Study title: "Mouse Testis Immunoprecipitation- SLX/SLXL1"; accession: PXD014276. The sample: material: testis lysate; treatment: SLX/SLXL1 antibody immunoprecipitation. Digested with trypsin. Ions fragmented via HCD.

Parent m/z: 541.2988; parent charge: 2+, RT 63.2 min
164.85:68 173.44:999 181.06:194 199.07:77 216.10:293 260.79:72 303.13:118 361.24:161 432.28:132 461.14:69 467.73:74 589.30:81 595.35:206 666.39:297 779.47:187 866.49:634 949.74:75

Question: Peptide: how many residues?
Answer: 10 residues long.

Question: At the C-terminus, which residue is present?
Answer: Lysine, K.

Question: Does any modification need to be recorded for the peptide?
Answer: No.

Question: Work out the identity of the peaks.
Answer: 866.49 y8, 666.39 y6, 216.10 b2, 595.35 y5, 779.47 y7, 361.24 y3, 432.28 y4, 303.13 b3, 199.07 b2-NH3

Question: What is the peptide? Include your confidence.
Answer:
  SQSLAYATLK	firm